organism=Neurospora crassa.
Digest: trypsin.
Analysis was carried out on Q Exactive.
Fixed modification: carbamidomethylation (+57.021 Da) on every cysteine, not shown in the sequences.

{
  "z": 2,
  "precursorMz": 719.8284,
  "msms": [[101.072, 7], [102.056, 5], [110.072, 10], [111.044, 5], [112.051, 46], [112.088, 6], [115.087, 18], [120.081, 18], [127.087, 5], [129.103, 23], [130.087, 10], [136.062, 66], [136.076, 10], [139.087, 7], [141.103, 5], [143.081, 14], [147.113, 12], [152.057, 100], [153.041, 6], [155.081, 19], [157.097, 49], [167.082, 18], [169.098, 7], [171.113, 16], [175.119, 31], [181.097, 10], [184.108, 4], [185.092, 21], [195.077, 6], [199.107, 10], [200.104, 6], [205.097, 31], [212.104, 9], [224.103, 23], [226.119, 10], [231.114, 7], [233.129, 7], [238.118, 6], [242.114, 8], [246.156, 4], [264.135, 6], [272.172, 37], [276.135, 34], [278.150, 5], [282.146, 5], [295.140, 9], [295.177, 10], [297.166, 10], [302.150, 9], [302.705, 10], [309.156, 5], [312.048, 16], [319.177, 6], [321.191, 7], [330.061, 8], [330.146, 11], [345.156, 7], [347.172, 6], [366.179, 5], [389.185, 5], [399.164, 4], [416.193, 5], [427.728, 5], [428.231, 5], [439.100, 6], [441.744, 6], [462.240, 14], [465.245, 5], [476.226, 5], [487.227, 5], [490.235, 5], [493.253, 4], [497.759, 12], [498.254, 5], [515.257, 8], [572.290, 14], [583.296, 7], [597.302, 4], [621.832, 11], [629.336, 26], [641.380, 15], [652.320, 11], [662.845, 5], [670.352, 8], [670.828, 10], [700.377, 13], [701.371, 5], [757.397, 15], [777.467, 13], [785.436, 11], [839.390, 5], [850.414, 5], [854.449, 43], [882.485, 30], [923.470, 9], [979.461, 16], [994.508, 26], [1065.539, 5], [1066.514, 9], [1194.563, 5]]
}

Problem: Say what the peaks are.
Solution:
  175.119 y1
  246.156 y2
  629.336 y7
  700.377 y8
  757.397 y9
  854.449 y10
  427.728 y10²⁺
  205.097 b2
  276.135 b3
  347.172 b4
  923.470 y11-H3PO4
  462.240 y11-H3PO4²⁺
  994.508 y12-H3PO4
  497.759 y12-H3PO4²⁺
  1065.539 y13-H3PO4
  597.302 y15-H3PO4²⁺
  487.227 b6-H3PO4
  319.177 a4
  200.104 GAA internal
  226.119 PGA internal
  112.088 imm(R-NH3)
  120.081 imm(F)
  428.231 y10²⁺ isotope

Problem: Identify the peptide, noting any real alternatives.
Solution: FGAAAS[Phospho]PGAGPTGAAR
Probability correct: 99%
Could also be: nothing close

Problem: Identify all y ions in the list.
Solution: y1, y2, y7, y8, y9 and y10.